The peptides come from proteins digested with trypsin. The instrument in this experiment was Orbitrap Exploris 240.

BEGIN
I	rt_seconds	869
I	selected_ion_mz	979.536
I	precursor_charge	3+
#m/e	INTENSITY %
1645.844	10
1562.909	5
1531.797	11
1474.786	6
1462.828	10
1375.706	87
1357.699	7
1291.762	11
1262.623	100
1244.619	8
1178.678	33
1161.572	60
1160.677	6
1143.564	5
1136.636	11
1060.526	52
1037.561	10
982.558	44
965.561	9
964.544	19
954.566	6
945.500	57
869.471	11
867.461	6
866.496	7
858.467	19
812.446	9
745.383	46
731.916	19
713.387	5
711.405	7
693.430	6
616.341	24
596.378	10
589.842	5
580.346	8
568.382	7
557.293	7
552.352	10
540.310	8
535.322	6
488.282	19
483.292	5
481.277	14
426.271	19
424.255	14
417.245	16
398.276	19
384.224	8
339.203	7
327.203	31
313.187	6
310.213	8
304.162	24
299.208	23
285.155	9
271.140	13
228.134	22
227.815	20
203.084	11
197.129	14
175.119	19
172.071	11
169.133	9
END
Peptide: GLGVVGLDTGLPVINGVLTTDSIEQAIER
Match confidence: 0.99
Modifications: none
Elemental formula: C128H218N34O44
Intensity explained: 87%
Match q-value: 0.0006
Precursor neutral mass: 2935.586 Da
Order not shown by the fragments: G1-G3, P12-V13
Peak annotations: y1+ 175.12, y2+ 304.16, y3+ 417.25, y4+ 488.28, y5+ 616.34, y6+ 745.38, y7+ 858.47, y8+ 945.50, y9+ 1060.53, y10+ 1161.57, y11+ 1262.62, y12+ 1375.71, y13+ 1474.79, y14+ 1531.80, y15+ 1645.84, b3+ 228.13, b4+ 327.20, b5+ 426.27, b6+ 483.29, b7+ 596.38, b8+ 711.41, b9+ 812.45, b10+ 869.47, b11+ 982.56, b13+ 1178.68, b14+ 1291.76, b16+ 1462.83, y10-H2O+ 1143.56, y11-H2O+ 1244.62, y12-H2O+ 1357.70, b11-H2O+ 964.54, b13-H2O+ 1160.68, a4+ 299.21, a5+ 398.28, a7+ 568.38, a11+ 954.57, internal PV-CO 169.13, internal NG 172.07, internal PV 197.13, internal NGV 271.14, internal ING 285.16, internal LPV 310.21, internal QAI 313.19, internal VING 384.22, internal PVIN 424.26, internal PVING 481.28, internal PVINGV 580.35